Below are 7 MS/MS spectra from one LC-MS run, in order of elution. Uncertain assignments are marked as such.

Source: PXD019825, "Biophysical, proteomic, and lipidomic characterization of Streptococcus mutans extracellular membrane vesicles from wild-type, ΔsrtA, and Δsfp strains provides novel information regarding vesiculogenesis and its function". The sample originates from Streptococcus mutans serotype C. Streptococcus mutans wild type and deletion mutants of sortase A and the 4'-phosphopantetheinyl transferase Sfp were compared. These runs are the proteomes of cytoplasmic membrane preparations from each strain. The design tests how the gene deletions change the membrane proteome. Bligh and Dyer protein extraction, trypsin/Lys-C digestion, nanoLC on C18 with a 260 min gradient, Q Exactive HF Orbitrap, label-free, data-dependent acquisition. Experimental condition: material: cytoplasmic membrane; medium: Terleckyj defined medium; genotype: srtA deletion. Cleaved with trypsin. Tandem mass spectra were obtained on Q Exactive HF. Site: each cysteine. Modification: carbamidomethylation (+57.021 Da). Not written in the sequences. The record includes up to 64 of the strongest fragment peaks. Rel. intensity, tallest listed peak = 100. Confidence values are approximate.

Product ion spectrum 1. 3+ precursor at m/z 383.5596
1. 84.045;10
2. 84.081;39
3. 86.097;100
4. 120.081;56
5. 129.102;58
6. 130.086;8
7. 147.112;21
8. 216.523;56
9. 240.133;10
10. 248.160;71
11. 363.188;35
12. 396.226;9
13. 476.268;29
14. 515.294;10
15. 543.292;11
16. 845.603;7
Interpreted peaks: {"147.112": "y1 +K", "248.160": "y2 +T", "363.188": "y3 +D", "476.268": "y4 +L", "129.102": "y1-H2O", "130.086": "y1-NH3", "240.133": "b2-NH3", "120.081": "b2-H2O(2+)", "396.226": "b4-NH3", "543.292": "b5-NH3", "84.045": "immonium Q-NH3", "84.081": "immonium K-NH3", "86.097": "immonium L/I"}
Match: QKVGFLLDTK (confidence 0.90)
Modified residues: none | Explained intensity: 86%

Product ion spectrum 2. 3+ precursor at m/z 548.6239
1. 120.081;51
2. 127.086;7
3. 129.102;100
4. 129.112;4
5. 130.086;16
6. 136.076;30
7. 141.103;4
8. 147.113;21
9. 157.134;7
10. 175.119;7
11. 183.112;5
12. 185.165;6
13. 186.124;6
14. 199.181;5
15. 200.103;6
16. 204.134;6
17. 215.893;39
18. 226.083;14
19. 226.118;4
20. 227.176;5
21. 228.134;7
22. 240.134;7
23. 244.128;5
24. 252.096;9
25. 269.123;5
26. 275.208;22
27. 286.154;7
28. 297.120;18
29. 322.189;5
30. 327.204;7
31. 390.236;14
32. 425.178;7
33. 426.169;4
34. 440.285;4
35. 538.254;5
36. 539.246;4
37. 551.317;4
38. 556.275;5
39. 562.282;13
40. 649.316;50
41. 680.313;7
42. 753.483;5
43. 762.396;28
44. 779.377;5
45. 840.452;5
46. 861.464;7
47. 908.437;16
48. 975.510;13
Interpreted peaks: {"147.113": "y1 +K", "275.208": "y2 +K", "390.236": "y3 +D", "562.282": "y5 +GN[Deamidated]", "649.316": "y6 +S", "762.396": "y7 +I", "861.464": "y8 +V", "975.510": "y9 +N", "556.275": "b5", "129.102": "y1-H2O", "130.086": "y1-NH3", "244.128": "y4-H2O(2+)", "226.083": "b2-H2O", "297.120": "b3-H2O", "425.178": "b4-H2O", "426.169": "b4-NH3", "538.254": "b5-H2O", "539.246": "b5-NH3", "327.204": "internal LNV", "440.285": "internal LLNV"}
Match: ENAQLLNVISGN[Deamidated]DKK (confidence 0.98)
Modified residues: deamidation on N12 | Explained intensity: 57% | Source protein: Glutamyl-tRNA(Gln) amidotransferase subunit A (gatA, Q8DSG5)

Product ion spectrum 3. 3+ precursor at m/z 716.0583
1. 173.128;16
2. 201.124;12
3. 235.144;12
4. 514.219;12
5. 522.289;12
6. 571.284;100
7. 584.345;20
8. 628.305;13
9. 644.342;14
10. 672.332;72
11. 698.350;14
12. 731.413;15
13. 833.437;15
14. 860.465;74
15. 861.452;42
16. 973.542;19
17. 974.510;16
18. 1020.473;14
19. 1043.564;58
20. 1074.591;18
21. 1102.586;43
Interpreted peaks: {"833.437": "y7", "1043.564": "y9 +PL", "522.289": "y9(2+)", "584.345": "b5", "731.413": "b6 +F", "860.465": "b7 +E", "973.542": "b8 +L", "1102.586": "b9 +E", "1074.591": "a9", "173.128": "internal LS-CO", "201.124": "internal LS"}
Match: SRVQIFELEPLSNEDIKK selected as M+1 (confidence 0.90)
Modified residues: none | Explained intensity: 50%

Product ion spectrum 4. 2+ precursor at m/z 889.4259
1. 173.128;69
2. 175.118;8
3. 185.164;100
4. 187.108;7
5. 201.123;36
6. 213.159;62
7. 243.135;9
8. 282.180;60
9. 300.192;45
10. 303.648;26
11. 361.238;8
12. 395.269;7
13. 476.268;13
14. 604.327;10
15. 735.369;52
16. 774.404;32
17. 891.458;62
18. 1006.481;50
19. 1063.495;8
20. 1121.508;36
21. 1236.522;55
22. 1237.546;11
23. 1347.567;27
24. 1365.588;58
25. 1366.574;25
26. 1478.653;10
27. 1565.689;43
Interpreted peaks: {"361.238": "y3 +TIK", "476.268": "y4 +D", "604.327": "y5 +Q", "735.369": "y6 +M", "891.458": "y8 +GV", "1006.481": "y9 +N[Deamidated]", "1121.508": "y10 +D", "1236.522": "y11 +D", "1365.588": "y12 +E", "1478.653": "y13 +I", "1565.689": "y14 +S", "213.159": "b2 +IV", "300.192": "b3 +S", "1347.567": "y12-H2O", "282.180": "b3-H2O", "395.269": "b4-H2O", "185.164": "a2", "173.128": "internal SI-CO", "187.108": "internal VS", "201.123": "internal SI", "243.135": "internal IE"}
Match: IVSIEDDN[Deamidated]GVMQDTIK (confidence 0.99)
Modified residues: deamidation on N8 | Explained intensity: 88% | Source protein: Nicotinate phosphoribosyltransferase (IGS65_005590, A0AAX1K0Z5)

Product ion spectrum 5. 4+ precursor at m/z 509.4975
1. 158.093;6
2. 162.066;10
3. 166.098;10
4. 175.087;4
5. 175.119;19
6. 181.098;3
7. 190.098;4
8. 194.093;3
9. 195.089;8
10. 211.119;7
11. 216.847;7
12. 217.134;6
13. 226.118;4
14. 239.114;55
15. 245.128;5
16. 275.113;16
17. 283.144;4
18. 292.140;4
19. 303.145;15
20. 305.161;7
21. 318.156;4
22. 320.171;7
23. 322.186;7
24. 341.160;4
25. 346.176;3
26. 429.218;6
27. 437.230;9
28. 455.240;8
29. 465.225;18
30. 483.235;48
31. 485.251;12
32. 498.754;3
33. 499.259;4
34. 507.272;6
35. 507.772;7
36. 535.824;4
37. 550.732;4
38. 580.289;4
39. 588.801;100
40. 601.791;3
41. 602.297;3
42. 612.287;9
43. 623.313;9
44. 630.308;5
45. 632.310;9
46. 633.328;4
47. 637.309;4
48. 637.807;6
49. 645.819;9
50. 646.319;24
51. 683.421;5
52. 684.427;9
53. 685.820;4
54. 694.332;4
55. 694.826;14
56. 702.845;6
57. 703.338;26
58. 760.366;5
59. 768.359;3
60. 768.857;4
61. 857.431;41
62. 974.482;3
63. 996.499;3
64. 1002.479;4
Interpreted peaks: {"175.119": "y1 +R", "322.186": "y2 +F", "485.251": "y3 +Y", "632.310": "y4 +F", "760.366": "y5 +Q", "857.431": "y6 +P", "429.218": "y6(2+)", "507.272": "y7(2+) +R", "588.801": "y8(2+) +Y", "646.319": "y9(2+) +N[Deamidated]", "703.338": "y10(2+) +N", "239.114": "b2 +HT", "483.235": "b4 +PF", "630.308": "b5 +F", "158.093": "y1-NH3", "305.161": "y2-NH3", "996.499": "y7-NH3", "498.754": "y7-NH3(2+)", "580.289": "y8-NH3(2+)", "637.807": "y9-NH3(2+)", "694.826": "y10-NH3(2+)", "768.359": "y11-NH3(2+)", "318.156": "b3-H2O", "465.225": "b4-H2O", "612.287": "b5-H2O", "211.119": "a2", "455.240": "a4", "217.134": "internal PF-CO", "226.118": "internal PQ", "245.128": "internal PF", "320.171": "internal YR", "346.176": "internal TPF", "507.772": "y7(2+)+i", "768.857": "y11-NH3(2+)+i"}
Match: HTPFFNN[Deamidated]YRPQFYFR (confidence 0.50); HTPFFNNYRPQFYFR selected as M+1 (confidence 0.45)
Source protein: Elongation factor Tu (tuf, P72483)

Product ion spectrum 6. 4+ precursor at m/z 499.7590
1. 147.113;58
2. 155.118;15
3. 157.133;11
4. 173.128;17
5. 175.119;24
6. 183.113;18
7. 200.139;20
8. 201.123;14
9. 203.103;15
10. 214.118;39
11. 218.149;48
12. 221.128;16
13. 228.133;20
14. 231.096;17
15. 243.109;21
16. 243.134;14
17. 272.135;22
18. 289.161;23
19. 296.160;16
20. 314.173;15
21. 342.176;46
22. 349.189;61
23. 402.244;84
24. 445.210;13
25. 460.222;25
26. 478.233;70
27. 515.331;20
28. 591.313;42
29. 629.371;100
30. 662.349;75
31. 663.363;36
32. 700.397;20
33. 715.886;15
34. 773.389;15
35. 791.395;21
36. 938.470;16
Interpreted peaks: {"147.113": "y1 +K", "218.149": "y2 +A", "349.189": "y3 +M", "478.233": "y4 +E", "591.313": "y5 +I", "296.160": "y5(2+)", "662.349": "y6 +A", "791.395": "y7 +E", "938.470": "y8 +F", "214.118": "b2 +VN", "342.176": "b3 +Q", "200.139": "y2-H2O", "201.123": "y2-NH3", "460.222": "y4-H2O", "773.389": "y7-H2O", "203.103": "internal TE-CO", "231.096": "internal TE", "243.109": "internal NQ", "243.134": "internal IE", "314.173": "internal EAI", "445.210": "internal AIEM"}
Match: VNQIGTLTETFEAIEMAK selected as M+1 (confidence 0.99)
Modified residues: none | Explained intensity: 60% | Source protein: Enolase (eno, Q8DTS9)

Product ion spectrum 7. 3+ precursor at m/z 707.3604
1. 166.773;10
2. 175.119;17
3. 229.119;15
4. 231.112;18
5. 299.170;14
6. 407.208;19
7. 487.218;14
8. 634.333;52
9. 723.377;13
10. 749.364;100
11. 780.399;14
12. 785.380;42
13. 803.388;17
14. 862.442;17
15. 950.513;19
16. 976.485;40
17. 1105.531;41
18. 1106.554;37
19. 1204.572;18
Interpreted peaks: {"175.119": "y1 +R", "407.208": "y3 +MT", "634.333": "y5 +QV", "749.364": "y6 +N[Deamidated]", "862.442": "y7 +I", "976.485": "y8 +N", "1105.531": "y9 +E", "803.388": "b7", "487.218": "b4-H2O", "785.380": "b7-H2O", "229.119": "internal DL", "299.170": "internal LNA"}
Match: EFDLLNALVENIN[Deamidated]QVMTR (confidence 0.90)
Modified residues: deamidation on N13 | Explained intensity: 75%